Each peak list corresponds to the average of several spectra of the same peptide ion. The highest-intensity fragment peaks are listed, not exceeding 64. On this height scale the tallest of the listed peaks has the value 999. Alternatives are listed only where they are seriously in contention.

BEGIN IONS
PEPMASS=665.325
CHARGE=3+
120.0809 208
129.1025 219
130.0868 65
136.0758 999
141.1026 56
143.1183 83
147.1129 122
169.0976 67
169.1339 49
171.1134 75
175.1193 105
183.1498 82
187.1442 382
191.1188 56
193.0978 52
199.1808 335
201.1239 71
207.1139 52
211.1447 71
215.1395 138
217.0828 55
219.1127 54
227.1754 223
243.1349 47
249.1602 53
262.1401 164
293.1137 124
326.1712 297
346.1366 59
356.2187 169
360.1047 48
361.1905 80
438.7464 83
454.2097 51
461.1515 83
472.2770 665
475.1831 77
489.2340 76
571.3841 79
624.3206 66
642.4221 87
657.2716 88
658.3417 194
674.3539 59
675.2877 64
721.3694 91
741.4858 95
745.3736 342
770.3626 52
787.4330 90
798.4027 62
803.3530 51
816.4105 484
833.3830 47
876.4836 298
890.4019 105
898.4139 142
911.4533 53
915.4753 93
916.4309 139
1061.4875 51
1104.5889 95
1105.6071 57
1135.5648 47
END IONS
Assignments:
- immonium Y, 136.0758
- y4, 472.2770
- y8, 816.4105
- a2, 187.1442
- y7, 745.3736
- internal PLD, 326.1712
- y1-H2O, 129.1025
- y6, 658.3417
- y2, 262.1401
- b9-H2O, 898.4139
- b9, 916.4309
- b2, 215.1395
- y1, 147.1129
- y9, 915.4753
- b6-H2O, 657.2716
- internal TDED, 461.1515
- internal VA-CO, 143.1183
- internal PL-CO, 183.1498
- internal VA, 171.1134
- internal PL, 211.1447
- y1-NH3, 130.0868
- b6, 675.2877
- y8-H2O, 798.4027
- internal TD, 217.0828
- b7-H2O, 770.3626
- b10-H2O, 1061.4875
- internal DED, 360.1047
- y11, 1135.5648
Candidate: TLTDEDIAGYVASGEPLDK (confidence 99%)
Elemental formula: C86H136N20O34; Theoretical neutral mass: 1992.9528 Da; Share of listed intensity explained: 61%; Bonds covered: 11 of 18

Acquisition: Source organism: Escherichia coli. Frag. method: HCD.